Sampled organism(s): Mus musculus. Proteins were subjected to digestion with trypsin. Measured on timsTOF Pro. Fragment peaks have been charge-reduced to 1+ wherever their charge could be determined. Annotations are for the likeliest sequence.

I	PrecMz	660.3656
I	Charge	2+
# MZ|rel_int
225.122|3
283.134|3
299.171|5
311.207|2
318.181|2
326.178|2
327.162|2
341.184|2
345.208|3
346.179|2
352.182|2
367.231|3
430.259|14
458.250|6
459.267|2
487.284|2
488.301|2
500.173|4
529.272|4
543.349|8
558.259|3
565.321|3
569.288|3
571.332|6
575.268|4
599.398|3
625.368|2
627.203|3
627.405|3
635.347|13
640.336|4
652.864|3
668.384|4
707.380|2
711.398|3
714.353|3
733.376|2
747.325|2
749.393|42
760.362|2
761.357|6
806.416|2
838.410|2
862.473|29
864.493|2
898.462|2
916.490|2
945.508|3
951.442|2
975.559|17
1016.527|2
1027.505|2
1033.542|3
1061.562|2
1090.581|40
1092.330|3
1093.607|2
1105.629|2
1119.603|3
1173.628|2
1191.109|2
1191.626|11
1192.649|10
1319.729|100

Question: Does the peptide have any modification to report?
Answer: No, none.

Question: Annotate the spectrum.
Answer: 635.347 (y(5)) | 318.181 (y(5)^2+) | 749.393 (y(6) +N) | 862.473 (y(7) +I) | 975.559 (y(8) +L) | 1090.581 (y(9) +D) | 1191.626 (y(10) +T) | 458.250 (b(4)) | 571.332 (b(5) +I) | 1173.628 (y(10)-H2O) | 327.162 (b(3)-H2O) | 543.349 (a(5)) | 1319.729 (p) | 299.171 (int(INA))

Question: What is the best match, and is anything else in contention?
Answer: KTDLINAFELR
Certainty: 99%
Alternative assignments: none

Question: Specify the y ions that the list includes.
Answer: y5, y6, y7, y8, y9 and y10.

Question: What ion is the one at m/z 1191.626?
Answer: Identity of m/z 1191.626: y(10) - the last 10 residues (TDLINAFELR), charge 1+.